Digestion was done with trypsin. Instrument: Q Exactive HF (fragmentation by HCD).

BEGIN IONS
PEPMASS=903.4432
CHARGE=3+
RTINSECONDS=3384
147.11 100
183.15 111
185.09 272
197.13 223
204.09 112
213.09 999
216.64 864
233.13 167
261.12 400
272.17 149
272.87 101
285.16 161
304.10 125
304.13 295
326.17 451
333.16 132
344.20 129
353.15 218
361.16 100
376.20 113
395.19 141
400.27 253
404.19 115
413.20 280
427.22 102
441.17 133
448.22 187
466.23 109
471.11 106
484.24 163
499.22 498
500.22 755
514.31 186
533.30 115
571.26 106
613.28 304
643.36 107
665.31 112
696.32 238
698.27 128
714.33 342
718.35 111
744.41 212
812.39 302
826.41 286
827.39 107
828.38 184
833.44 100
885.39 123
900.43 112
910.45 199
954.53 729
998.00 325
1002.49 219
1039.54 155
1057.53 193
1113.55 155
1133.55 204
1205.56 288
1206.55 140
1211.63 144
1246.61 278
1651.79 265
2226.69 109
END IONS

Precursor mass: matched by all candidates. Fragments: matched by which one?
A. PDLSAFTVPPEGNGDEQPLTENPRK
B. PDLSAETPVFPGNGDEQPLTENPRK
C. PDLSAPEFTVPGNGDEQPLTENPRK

Candidate B. Count the b and y ions that match: 11 for A, 18 for B and 14 for C.

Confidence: near certain, 99%
Annotated peaks:
  147.11 y1
  185.09 a2
  197.13 internal PV
  213.09 b2
  326.17 b3
  344.20 internal PVF
  395.19 b4-H2O
  400.27 y3
  413.20 b4
  441.17 internal PGNGD
  466.23 b5-H2O
  484.24 b5
  514.31 y4
  613.28 b6
  643.36 y5
  696.32 b7-H2O
  714.33 b7
  744.41 y6
  826.41 y15(2+)
  910.45 b9
  954.53 y8
  998.00 y18(2+)
  1057.53 b10
  1211.63 y10
  1651.79 y15